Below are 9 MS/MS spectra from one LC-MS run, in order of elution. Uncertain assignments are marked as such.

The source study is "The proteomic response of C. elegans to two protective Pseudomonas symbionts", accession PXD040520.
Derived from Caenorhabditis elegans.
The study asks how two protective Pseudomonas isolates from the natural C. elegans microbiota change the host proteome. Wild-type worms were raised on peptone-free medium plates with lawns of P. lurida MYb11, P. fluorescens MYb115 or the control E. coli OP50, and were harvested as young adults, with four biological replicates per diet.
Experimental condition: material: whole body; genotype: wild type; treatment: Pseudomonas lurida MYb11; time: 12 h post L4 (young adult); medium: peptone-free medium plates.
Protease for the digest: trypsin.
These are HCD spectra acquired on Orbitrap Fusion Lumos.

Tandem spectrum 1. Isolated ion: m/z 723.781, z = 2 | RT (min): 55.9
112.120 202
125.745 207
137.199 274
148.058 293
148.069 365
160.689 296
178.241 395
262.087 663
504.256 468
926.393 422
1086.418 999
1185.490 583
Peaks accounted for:
y4: 504.256
y7: 926.393
y8: 1086.418
y9: 1185.490
b2: 262.087
Best candidate: TC(cam)VC(cam)C(cam)FN(deam)NTNR
ID confidence: very likely
Modifications: carbamidomethylation on C2, carbamidomethylation on C4, carbamidomethylation on C5 and deamidation on N7
Calculated mass: 1445.5486 Da
Source protein: Secreted protein (CELE_ZC373.2, Q23258)
Protein positions: 81-91

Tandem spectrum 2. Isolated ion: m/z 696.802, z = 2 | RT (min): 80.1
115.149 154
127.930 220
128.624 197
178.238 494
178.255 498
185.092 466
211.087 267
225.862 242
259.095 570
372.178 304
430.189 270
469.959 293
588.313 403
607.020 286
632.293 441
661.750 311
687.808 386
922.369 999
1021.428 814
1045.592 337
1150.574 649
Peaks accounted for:
y7: 922.369
y8: 1021.428
y10^2+: 632.293
b2: 259.095
b3: 372.178
precursor-H2O^2+: 687.808
Best candidate: EEIVYSMENEK plus a sodium ion in place of a proton (+21.982 Da), site not determined
ID confidence: toss-up

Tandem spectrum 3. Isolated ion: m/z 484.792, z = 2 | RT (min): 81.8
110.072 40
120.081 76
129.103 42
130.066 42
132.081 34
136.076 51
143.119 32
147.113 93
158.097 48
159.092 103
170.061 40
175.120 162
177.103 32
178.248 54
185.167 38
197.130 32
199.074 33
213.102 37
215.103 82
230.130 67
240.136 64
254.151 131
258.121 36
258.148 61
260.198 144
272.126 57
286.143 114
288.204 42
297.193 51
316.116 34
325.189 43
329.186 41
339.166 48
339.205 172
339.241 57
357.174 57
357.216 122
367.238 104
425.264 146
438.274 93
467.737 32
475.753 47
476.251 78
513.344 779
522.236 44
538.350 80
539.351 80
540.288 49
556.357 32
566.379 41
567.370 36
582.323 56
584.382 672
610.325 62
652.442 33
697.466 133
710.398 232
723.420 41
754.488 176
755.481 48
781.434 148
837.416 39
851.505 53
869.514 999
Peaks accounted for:
y1: 147.113
y2: 260.198
y5: 513.344
y6: 584.382
y7: 697.466
y8: 754.488
y9: 869.514
b2: 215.103
b3: 272.126
b7: 610.325
y1-H2O: 129.103
internal PGV: 254.151
internal N(deam)GI: 286.143
internal APGV: 325.189
internal GIAP: 339.205
internal PGVI: 367.238
Best candidate: VN(deam)GIAPGVIK
ID confidence: near certain
Modifications: deamidation on N2
Calculated mass: 967.5702 Da
Source protein: Dehydrogenase/reductase SDR family member 4 (dhrs-4, G5EGA6)
Protein positions: 186-195

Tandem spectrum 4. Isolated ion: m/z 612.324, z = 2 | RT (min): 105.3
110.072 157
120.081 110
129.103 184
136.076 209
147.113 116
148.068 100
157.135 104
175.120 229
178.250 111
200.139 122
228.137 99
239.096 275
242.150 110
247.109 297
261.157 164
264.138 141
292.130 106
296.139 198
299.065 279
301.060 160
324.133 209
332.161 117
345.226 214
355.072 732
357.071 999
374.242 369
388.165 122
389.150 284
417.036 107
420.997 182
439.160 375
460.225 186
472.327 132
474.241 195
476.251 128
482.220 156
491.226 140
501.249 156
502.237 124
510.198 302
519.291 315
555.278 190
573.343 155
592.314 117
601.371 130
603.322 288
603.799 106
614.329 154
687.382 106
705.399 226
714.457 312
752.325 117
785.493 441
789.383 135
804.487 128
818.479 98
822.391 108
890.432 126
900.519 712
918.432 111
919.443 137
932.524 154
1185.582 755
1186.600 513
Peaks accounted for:
y1: 175.120
y4: 472.327
y5: 601.371
y6: 714.457
y7: 785.493
y8: 900.519
y9^2+: 519.291
b3: 324.133
b4: 439.160
b5: 510.198
b7: 752.325
b9-H2O: 918.432
a3: 296.139
precursor-H2O^2+: 603.322
imm. H: 110.072
Best candidate: (fo)-GTHDALEIAIR
ID confidence: very likely
Modifications: formylation on the N-terminus
Calculated mass: 1222.6306 Da
Source protein: Peptidase M24 domain-containing protein (CELE_W08E12.7, Q9N5B3)
Protein positions: 156-166

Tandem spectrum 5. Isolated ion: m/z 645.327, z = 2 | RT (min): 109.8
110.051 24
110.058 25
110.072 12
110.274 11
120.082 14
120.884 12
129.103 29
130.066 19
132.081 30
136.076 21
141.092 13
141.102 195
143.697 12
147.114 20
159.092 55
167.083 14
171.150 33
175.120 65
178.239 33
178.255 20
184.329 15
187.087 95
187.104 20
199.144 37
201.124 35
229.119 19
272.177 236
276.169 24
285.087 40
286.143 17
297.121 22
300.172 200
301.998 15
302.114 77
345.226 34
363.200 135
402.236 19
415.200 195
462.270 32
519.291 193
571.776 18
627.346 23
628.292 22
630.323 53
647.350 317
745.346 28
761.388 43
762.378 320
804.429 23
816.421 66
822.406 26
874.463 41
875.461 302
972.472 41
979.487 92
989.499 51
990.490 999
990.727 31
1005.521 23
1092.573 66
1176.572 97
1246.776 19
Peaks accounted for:
y1: 175.120
y2: 276.169
y3: 363.200
y4: 462.270
y5: 519.291
y6: 647.350
y7: 762.378
y8: 875.461
y9: 990.490
y10: 1176.572
b2: 300.172
b3: 415.200
y6-NH3: 630.323
y7-NH3: 745.346
y9-H2O: 972.472
a2: 272.177
internal DL-CO: 201.124
internal DL: 229.119
internal WD: 302.114
imm. W: 159.092
Best candidate: LWDLN(deam)QGVSTR
ID confidence: near certain
Modifications: deamidation on N5
Calculated mass: 1288.6412 Da
Source protein: Small ribosomal subunit protein RACK1 (rack-1, Q21215)
Protein positions: 95-105

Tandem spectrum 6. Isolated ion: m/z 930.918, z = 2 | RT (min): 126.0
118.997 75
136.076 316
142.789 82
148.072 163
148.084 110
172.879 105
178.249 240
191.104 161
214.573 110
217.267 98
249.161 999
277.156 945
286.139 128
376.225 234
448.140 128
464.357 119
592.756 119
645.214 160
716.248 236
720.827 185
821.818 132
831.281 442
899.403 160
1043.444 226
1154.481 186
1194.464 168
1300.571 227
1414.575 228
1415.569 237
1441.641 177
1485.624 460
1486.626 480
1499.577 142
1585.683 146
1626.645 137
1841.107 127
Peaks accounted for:
y2: 191.104
y6: 645.214
y7: 716.248
y8: 831.281
y10: 1043.444
y13: 1414.575
y14: 1485.624
b2: 277.156
b3: 376.225
y11-NH3: 1154.481
a2: 249.161
internal VAD: 286.139
imm. Y: 136.076
y13 iso1: 1415.569
y14 iso1: 1486.626
Best candidate: LYVADQQLVDAADETTA and a potassium ion in place of a proton (+37.956 Da), position not fixed by the fragments
ID confidence: very likely
Source protein: ATP-dependent RNA helicase cgh-1 (cgh-1, Q95YF3)
Protein positions: 414-430

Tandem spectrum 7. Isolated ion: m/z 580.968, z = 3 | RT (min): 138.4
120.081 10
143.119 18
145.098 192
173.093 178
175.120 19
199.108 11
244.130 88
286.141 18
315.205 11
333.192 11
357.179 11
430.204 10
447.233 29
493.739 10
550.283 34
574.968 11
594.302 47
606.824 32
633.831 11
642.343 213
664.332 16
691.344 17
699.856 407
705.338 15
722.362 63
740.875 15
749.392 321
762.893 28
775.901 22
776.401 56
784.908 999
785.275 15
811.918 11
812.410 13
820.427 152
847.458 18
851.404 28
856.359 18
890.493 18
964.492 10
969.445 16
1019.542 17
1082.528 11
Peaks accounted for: none made
Best candidate: none found

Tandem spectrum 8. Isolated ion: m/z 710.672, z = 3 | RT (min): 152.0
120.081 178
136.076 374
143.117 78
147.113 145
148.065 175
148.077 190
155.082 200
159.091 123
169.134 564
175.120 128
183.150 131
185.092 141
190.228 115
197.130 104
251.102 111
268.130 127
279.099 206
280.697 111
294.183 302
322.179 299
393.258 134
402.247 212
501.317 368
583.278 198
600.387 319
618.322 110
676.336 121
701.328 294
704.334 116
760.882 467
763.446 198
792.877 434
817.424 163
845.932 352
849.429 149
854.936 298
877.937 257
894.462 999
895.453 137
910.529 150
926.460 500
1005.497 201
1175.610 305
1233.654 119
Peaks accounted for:
y1: 175.120
y3: 402.247
y4: 501.317
y5: 600.387
y6: 763.446
y7: 910.529
y13^2+: 792.877
y14^2+: 849.429
y15^2+: 877.937
y16^2+: 926.460
b2: 279.099
y13-CH4SO^2+: 760.882
y14-CH4SO^2+: 817.424
y15-CH4SO^2+: 845.932
y16-CH4SO^2+: 894.462
a2: 251.102
imm. F: 120.081
imm. Y: 136.076
Best candidate: YDPGIGIYGM(ox)DFYVVLNR, carrying a sodium ion in place of a proton (+21.982 Da) at an undetermined site
ID confidence: likely
Runners-up: YDP(ox)GIGIYGMDFYVVLNR plus a sodium ion in place of a proton (+21.982 Da), site not determined [long shot]
Too few site-determining ions to place the modification firmly.
Source protein: Large ribosomal subunit protein uL5A (rpl-11.1, Q94300)
Protein positions: 126-143

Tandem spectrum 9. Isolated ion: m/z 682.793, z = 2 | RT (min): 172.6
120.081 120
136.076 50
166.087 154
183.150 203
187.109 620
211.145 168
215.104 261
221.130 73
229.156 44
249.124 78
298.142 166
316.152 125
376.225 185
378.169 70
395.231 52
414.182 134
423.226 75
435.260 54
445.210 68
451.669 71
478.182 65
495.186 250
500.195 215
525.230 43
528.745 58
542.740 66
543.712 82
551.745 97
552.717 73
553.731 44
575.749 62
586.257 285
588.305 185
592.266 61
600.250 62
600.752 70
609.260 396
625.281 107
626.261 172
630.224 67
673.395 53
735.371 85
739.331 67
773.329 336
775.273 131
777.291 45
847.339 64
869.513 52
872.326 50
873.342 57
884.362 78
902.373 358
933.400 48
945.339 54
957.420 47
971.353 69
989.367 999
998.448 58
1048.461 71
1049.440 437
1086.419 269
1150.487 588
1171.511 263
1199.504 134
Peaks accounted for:
y1: 166.087
y3: 376.225
y5: 626.261
y6: 773.329
y7: 902.373
y8: 1049.440
y9: 1150.487
b2: 215.104
b3: 316.152
b5: 592.266
b6: 739.331
b8: 989.367
b9: 1086.419
b10: 1199.504
y7-H2O: 884.362
b3-H2O: 298.142
b4-H2O: 445.210
b8-H2O: 971.353
a2: 187.109
a10: 1171.511
internal PI-CO: 183.150
internal PI: 211.145
internal TF-CO: 221.130
internal TF: 249.124
internal TFE: 378.169
imm. F: 120.081
Best candidate: DVTFEFPDPIF with a potassium ion in place of a proton (+37.956 Da) (unlocalised)
ID confidence: very likely
Source protein: Small ribosomal subunit protein eS7 (rps-7, Q23312)
Protein positions: 184-194